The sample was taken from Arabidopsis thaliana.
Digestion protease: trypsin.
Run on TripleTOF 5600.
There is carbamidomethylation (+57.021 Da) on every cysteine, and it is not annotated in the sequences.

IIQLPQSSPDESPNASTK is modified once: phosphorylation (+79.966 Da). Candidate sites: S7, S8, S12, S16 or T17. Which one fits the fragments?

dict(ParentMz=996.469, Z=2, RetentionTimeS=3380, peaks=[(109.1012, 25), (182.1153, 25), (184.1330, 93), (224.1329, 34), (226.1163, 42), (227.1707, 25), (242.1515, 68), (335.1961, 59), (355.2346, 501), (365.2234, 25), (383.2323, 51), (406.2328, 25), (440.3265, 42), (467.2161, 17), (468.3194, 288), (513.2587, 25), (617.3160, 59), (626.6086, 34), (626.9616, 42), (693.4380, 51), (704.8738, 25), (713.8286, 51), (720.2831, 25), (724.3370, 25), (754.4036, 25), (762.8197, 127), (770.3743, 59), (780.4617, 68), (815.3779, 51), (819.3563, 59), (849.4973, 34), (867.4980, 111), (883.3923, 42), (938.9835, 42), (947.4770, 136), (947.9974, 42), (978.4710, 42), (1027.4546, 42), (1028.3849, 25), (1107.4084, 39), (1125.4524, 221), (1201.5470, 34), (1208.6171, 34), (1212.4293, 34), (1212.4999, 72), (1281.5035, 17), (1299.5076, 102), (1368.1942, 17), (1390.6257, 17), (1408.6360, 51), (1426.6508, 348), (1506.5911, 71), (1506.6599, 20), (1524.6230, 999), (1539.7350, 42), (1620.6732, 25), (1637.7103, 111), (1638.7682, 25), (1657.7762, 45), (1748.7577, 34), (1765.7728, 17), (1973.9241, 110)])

The site is S12, and the peptide is written IIQLPQSSPDES(ph)PNASTK. b8 at 867.4980, y10 at 1125.4524 and b11 at 1208.6171 can be explained by S12 but not by S8. Localization to S12 is in line with y3 at 335.1961, y6 at 617.3160 and b15 at 1657.7762; localization to S16 is not. The fragment evidence, b8 at 867.4980, y10 at 1125.4524 and y11 at 1212.4999, agrees with S12 but not with S7.

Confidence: 0.98
Interpreted peaks: {"242.15": "internal-IQ", "335.20": "y3", "355.23": "b3", "406.23": "y4", "440.33": "a4", "468.32": "b4", "617.32": "y6", "693.44": "b6", "713.83": "y14-H3PO4^2", "762.82": "y14^2", "770.37": "y15-H3PO4^2", "780.46": "b7", "815.38": "y8-H3PO4", "819.36": "y15^2", "849.50": "b8-H2O", "867.50": "b8", "883.39": "y16^2", "947.48": "p-H3PO4^2", "1027.45": "y10-H3PO4", "1028.38": "y9", "1125.45": "y10", "1201.55": "y12-H3PO4", "1208.62": "b11", "1212.50": "y11", "1281.50": "y12-H2O", "1299.51": "y12", "1426.65": "y14-H3PO4", "1506.59": "y14-H2O", "1524.62": "y14", "1539.74": "y15-H3PO4", "1620.67": "y15-NH3", "1637.71": "y15", "1657.78": "b15", "1748.76": "y16-NH3", "1765.77": "y16"}